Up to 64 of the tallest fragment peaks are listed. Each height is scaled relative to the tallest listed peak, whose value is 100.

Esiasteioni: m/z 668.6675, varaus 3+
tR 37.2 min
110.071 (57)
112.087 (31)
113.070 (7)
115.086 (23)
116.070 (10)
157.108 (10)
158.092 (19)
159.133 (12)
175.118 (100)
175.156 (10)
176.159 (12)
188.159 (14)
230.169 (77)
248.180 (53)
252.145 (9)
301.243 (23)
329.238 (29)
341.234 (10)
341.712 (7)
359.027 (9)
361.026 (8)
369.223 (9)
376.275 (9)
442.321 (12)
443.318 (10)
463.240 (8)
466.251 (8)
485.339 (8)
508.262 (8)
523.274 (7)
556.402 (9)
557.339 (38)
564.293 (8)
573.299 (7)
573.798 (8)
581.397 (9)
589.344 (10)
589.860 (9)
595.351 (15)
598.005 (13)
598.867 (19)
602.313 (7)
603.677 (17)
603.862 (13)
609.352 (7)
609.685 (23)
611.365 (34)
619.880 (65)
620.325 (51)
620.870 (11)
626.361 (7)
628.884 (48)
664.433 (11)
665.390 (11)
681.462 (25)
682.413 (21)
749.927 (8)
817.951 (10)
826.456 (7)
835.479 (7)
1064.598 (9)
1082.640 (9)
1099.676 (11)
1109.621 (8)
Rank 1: (tmt)-VLRT(ph)PGRQS(ph)PGPGHR
Estimated confidence: firm
Close rivals: nothing close
Modified residues: a TMT 6/10/11-plex tag on the N-terminus, phosphorylation on T4 and phosphorylation on S9 | Calculated monoisotopic mass: 2002.9818 Da | Share of listed intensity explained: 40% | Bonds covered: 6 of 14 | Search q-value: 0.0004 | Protein match: Axin-1 (AXIN1, O15169) | Protein positions: 478-492 | Species: Homo sapiens | Measured neutral mass: 2002.981 Da | Order not fixed by the main ion series: R3-S9, P12-H14
Peak annotations: [(110.07, "Imm-H"), (112.09, "Imm-R-NH3"), (157.11, "y1-H2O"), (158.09, "y1-NH3"), (175.12, "y1"), (230.17, "intact tag"), (301.24, "a1"), (329.24, "b1"), (341.23, "b4-H3PO4++"), (442.32, "b2"), (466.25, "y4"), (523.27, "y5"), (564.29, "y11-H3PO4++"), (581.40, "b3-NH3"), (620.33, "y6"), (681.46, "b4-H3PO4")]

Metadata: The sample material stems from Homo sapiens. Sample details: strain: KKU-100; material: biliary tract cancer cells; extract: IMAC phosphopeptide enrichment. The peptides come from proteins digested with trypsin. Mass spectrometer used: Q Exactive.